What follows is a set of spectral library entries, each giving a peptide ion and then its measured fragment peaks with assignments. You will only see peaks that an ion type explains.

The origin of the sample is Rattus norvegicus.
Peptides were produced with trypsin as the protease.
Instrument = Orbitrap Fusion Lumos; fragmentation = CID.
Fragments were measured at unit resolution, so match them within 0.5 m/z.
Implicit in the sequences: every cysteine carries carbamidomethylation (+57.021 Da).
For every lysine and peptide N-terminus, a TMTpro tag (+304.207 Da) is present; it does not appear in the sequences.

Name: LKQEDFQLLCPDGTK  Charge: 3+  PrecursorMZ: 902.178
451.35: 86 (y(1))
609.43: 253 (y(3))
612.00: 254 (b(5)^2+)
724.35: 66 (y(4))
749.72: 536 (b(7)^2+)
803.41: 71 (y(5)-H2O)
806.26: 999 (b(8)^2+)
821.51: 825 (y(5))
822.50: 378 (y(5) isotope)
862.89: 917 (b(9)^2+)
942.84: 882 (b(10)^2+)
963.56: 56 (y(6)-H2O)
978.57: 56 (b(3))
981.45: 288 (y(6))
982.54: 225 (y(6) isotope)
1048.90: 260 (b(12)^2+)
1094.70: 169 (y(7))
1095.63: 90 (y(7) isotope)
1144.44: 63 (y(14)^2+)
1482.82: 52 (y(10))
Certainty: high, 99%